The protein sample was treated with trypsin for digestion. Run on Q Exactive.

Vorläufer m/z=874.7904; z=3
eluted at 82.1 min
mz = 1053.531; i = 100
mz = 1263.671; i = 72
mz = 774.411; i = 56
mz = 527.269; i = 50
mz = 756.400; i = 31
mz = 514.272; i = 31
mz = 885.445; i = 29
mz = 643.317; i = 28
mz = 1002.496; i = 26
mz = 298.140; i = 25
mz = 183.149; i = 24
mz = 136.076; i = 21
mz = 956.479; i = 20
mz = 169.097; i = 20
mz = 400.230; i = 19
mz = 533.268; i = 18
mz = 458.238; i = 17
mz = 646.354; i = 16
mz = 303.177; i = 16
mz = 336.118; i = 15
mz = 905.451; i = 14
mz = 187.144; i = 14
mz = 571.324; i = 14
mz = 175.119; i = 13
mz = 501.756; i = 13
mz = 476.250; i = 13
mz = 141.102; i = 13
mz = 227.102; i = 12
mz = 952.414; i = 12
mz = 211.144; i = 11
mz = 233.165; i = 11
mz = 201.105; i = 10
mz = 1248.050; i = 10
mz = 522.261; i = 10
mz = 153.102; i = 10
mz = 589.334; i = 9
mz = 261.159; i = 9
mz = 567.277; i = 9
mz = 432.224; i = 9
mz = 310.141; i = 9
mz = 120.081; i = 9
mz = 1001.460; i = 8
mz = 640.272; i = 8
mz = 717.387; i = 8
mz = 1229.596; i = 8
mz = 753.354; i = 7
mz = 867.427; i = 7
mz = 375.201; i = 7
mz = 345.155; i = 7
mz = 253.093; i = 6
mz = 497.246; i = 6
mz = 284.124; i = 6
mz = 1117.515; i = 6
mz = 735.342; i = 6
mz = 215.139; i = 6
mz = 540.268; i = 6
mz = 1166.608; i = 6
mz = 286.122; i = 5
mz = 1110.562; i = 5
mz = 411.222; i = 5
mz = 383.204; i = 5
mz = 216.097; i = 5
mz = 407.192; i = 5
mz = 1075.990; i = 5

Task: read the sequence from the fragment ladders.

The neutral mass of the precursor (m/z 874.7904, 3+) is 2621.349 Da.

y series (read from the C-terminus; start 19.018, water plus a proton):
y1 175.119: +156.101 = R
y2 303.177: +128.058 = Q
y3 400.230: +97.053 = P
y4 514.272: +114.042 = N
y5 643.317: +129.045 = E
y6 756.400: +113.083 = L/I
y7 885.445: +129.045 = E
y8 956.479: +71.034 = A
y9 1053.531: +97.052 = P
y10 1166.608: +113.077 = L/I
y11 1263.671: +97.063 = P
What remains between the final y ion and the whole peptide (MH+)? 1358.69 = residues not identified by this step

b ladder, read from the N-terminal end, beginning with a proton (1.007):
b2 261.159: +260.152 = possibly F + L/I (order not shown)
b3 375.201: +114.042 = N
b4 476.250: +101.049 = T
b5 589.334: +113.084 = L/I

Across the two ladders, b 589.334 to the complement of y 1263.671: 770.36 = residues not identified by this step

From these steps alone: (260.152 Da)NTL(770.36 Da)PLPAELENPQR. L stands for leucine or isoleucine, which have the same mass.

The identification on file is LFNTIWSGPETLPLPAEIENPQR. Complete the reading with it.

260.152: LF, 260.152 by calculation
770.36: WSGPETL, 770.360 by calculation
Calculated mass 2621.349 Da; observed 2621.349 Da.

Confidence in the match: 99%
Annotated peaks:
m/z 120.081: immonium F
m/z 141.102: int(PA-CO)
m/z 169.097: int(PA)
m/z 175.119: y1
m/z 183.149: int(LP-CO)
m/z 187.144: int(TI-CO)
m/z 211.144: int(LP)
m/z 215.139: int(TI)
m/z 216.097: int(NT)
m/z 227.102: int(PE)
m/z 233.165: a2
m/z 261.159: b2
m/z 284.124: int(GPE)
m/z 298.140: int(PAE)
m/z 303.177: y2
m/z 375.201: b3
m/z 383.204: y3-NH3
m/z 400.230: y3
m/z 411.222: int(LPAE)
m/z 458.238: b4-H2O
m/z 476.250: b4
m/z 497.246: y4-NH3
m/z 514.272: y4
m/z 527.269: y9^2
m/z 540.268: int(PAEIE)
m/z 571.324: b5-H2O
m/z 589.334: b5
m/z 643.317: y5
m/z 756.400: y6
m/z 867.427: y7-H2O
m/z 885.445: y7
m/z 956.479: y8
m/z 1053.531: y9
m/z 1166.608: y10
m/z 1263.671: y11
Probably mixed in: YGDVTVLDHMAYDGLHDVFTDQPMGALTEQR (4+, m/z 874.40): b3 336.118, y3 432.224, y4 533.268, y5 646.354, y6 717.387, y7 774.411, y8 905.451, y9 1002.496